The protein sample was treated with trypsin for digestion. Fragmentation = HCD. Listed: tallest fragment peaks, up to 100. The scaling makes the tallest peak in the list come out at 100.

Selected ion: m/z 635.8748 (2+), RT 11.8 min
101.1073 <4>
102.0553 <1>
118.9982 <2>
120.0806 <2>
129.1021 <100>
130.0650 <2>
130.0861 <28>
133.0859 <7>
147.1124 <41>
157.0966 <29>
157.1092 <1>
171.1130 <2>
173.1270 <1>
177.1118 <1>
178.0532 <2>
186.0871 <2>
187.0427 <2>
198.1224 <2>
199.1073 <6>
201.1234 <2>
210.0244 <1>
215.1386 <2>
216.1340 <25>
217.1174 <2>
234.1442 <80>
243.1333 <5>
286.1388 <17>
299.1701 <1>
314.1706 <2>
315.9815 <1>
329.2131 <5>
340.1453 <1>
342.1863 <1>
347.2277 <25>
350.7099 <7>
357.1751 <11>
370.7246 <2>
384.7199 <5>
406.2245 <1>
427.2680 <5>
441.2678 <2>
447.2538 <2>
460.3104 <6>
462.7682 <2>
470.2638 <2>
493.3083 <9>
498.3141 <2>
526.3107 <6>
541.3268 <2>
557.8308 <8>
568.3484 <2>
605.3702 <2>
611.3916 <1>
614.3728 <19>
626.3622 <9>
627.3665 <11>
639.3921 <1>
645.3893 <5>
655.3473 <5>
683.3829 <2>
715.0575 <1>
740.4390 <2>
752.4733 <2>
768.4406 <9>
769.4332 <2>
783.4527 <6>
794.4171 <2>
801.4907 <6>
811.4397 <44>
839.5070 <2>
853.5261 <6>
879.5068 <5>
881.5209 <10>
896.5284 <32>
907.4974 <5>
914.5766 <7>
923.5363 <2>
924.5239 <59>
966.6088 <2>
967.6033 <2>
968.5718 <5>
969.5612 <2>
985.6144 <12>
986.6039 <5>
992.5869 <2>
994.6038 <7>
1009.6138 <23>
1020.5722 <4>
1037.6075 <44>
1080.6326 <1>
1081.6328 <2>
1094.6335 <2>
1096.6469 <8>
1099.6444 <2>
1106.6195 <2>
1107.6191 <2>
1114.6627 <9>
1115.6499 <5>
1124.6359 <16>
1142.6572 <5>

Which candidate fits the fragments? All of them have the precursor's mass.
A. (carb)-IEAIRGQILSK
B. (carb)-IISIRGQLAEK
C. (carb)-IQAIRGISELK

Choose A, (carb)-IEAIRGQILSK. Matching b and y ions: 23 for A, 5 for B and 6 for C.

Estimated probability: 0.99
Fragment ions: 147.1124: y1 +K | 234.1442: y2 +S | 347.2277: y3 +L | 460.3104: y4 +I | 645.3893: y6 +GQ | 801.4907: y7 +R | 914.5766: y8 +I | 985.6144: y9 +A | 493.3083: y9++ | 1114.6627: y10 +E | 557.8308: y10++ | 157.0966: b1 +(carb)-I | 286.1388: b2 +E | 357.1751: b3 +A | 470.2638: b4 +I | 626.3622: b5 +R | 683.3829: b6 +G | 811.4397: b7 +Q | 406.2245: b7++ | 924.5239: b8 +I | 462.7682: b8++ | 1037.6075: b9 +L | 1124.6359: b10 +S | 130.0861: y1-NH3 | 216.1340: y2-H2O | 217.1174: y2-NH3 | 329.2131: y3-H2O | 967.6033: y9-H2O | 1096.6469: y10-H2O | 794.4171: b7-NH3 | 907.4974: b8-NH3 | 1020.5722: b9-NH3 | 1106.6195: b10-H2O | 1107.6191: b10-NH3 | 129.1021: a1 | 896.5284: a8 | 1009.6138: a9 | 627.3665: prec-NH3++ | 173.1270: int(LS-CO) | 186.0871: int(GQ) | 201.1234: int(LS) | 299.1701: int(GQI) | 314.1706: int(EAI) | 342.1863: int(RGQ) | 101.1073: imm(K) | 102.0553: imm(E)